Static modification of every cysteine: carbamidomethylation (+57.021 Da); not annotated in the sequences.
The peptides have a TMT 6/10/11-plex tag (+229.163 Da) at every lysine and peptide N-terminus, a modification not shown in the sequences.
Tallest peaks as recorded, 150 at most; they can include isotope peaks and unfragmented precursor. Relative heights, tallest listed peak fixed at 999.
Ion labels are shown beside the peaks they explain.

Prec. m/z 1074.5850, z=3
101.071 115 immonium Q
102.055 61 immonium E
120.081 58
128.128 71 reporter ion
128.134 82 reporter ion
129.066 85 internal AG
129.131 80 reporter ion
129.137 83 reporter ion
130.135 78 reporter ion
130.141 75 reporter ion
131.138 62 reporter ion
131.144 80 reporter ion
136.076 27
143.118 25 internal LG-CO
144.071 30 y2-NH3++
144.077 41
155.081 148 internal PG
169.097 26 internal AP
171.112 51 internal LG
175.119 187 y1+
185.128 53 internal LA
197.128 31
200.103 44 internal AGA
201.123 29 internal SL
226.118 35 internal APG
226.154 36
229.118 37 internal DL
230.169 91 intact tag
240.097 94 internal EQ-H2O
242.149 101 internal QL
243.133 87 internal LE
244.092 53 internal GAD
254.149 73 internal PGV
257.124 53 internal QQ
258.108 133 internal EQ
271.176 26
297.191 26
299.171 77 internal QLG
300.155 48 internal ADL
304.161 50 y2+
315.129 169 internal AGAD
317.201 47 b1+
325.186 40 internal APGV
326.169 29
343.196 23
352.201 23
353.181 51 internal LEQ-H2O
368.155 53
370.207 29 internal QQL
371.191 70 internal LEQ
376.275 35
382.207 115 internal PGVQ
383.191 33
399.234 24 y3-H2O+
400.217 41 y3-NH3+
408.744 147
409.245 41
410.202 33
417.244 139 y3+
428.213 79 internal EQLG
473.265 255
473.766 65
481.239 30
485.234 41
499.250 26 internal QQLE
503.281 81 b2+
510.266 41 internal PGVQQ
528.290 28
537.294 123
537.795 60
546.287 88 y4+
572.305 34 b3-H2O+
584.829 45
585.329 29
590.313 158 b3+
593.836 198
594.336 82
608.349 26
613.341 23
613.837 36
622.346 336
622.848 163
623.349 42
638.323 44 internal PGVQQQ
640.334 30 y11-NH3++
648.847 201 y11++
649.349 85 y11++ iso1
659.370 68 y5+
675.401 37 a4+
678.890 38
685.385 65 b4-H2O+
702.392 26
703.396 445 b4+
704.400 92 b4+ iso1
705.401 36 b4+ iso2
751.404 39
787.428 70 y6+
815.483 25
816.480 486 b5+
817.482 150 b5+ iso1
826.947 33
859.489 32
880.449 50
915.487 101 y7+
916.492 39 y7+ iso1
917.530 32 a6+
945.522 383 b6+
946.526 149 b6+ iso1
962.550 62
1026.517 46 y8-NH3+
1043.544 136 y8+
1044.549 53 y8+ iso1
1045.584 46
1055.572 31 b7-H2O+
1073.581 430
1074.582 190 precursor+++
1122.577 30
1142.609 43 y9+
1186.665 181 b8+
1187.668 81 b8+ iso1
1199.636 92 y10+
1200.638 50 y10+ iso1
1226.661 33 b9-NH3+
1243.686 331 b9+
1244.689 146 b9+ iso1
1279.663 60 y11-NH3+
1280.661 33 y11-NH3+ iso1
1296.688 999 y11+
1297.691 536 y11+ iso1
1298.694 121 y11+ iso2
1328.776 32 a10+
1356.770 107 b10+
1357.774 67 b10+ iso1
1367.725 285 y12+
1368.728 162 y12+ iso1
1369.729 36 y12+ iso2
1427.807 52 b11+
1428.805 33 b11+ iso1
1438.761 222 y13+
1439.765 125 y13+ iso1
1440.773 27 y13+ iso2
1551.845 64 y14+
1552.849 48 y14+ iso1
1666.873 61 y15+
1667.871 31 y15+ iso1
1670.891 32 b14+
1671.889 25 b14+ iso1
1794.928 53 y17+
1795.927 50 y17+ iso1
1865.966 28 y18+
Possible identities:
#1 SWSLLEQLGLAGADLAAPGVQQQLELER, high, 99%
Modifications: only the fixed ones
Error: +1.1 ppm
Matched intensity: 78%
Cleavages seen: 25 of 27
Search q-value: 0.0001
Source protein: Serine/threonine-protein kinase N1 (PKN1, Q16512)
Location: 12-39
Residues whose order the peaks leave open: Q7-L8, G12-A13

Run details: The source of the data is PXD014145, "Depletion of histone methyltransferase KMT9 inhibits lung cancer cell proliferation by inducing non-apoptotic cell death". The biological material was derived from Homo sapiens. Recorded for this sample: strain: A549; material: cells; time: 3 days after transfection; medium: DMEM with 10% fetal calf serum; mixed conditions: siControl and siKMT9alpha knock-down, 4 replicates each. The digesting enzyme was trypsin. The measurements used Q Exactive as the mass spectrometer and HCD for fragmentation.